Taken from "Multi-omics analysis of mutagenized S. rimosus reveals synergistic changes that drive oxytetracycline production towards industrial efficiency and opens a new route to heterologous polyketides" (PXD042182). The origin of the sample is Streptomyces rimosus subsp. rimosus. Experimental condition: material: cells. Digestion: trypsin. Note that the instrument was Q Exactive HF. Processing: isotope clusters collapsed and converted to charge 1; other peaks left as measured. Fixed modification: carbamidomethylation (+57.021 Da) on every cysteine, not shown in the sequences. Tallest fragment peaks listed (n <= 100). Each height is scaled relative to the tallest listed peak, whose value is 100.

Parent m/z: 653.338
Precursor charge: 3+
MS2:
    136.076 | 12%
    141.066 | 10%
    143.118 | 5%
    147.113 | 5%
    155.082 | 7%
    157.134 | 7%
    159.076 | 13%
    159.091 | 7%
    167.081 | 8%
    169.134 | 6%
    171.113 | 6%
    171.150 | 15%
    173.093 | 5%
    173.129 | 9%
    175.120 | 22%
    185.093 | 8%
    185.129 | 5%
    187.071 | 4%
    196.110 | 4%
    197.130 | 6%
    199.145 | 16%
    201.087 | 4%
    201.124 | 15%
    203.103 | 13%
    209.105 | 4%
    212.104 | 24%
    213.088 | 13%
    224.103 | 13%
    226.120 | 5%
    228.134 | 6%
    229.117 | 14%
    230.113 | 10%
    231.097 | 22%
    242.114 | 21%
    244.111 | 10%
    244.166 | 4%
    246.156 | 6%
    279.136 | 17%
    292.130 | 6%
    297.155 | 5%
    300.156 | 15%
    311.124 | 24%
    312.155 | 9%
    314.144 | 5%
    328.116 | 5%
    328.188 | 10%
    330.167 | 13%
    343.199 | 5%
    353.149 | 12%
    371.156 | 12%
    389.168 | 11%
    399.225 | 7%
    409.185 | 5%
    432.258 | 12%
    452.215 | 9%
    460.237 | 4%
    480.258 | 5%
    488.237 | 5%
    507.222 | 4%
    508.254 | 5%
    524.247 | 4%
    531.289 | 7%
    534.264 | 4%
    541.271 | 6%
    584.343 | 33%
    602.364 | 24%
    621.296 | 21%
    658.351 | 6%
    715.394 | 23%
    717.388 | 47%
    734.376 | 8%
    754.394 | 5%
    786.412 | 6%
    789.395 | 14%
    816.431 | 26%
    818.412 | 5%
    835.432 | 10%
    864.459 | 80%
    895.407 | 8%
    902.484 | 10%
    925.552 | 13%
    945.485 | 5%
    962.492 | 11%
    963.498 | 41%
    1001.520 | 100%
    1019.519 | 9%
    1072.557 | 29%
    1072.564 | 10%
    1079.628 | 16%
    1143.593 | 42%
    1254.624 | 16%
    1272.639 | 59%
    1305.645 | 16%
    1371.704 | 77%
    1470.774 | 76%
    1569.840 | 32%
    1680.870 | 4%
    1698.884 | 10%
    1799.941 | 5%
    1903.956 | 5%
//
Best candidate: GTTEVVVEAAHFDAVSVAR - 99%
Monoisotopic mass: 1956.9905 Da; Cleavages seen: 15 of 18; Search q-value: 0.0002; Organism: Streptomyces rimosus
Explained peaks:
y9: 1001.520
y8: 864.459
y13: 1371.704
y14: 1470.774
y12: 1272.639
y7: 717.388
y11: 1143.593
y15: 1569.840
y10: 1072.557
y6: 602.364
y1: 175.120
int. TE: 231.097
b3-H2O: 242.114
int. VV: 199.145
y12-H2O: 1254.624
int. VEA: 300.156
int. EV-CO: 201.124
int. VV-CO: 171.150
int. EV: 229.117
int. TE-H2O: 213.088
b2: 159.076
int. TEV: 330.167
int. TT: 203.103
b4-H2O: 371.156
y4: 432.258
b4: 389.168
b2-H2O: 141.066
int. EVV: 328.188
y16: 1698.884
int. TEV-H2O: 312.155
int. TT-H2O: 185.093
int. VVEA: 399.225
y2: 246.156
int. AV: 171.113
int. EA-CO: 173.093
b5: 488.237
y17: 1799.941
int. EAAH: 409.185
int. AV-CO: 143.118
int. DA: 187.071
int. EA: 201.087
y16-H2O: 1680.870
int. AH: 209.105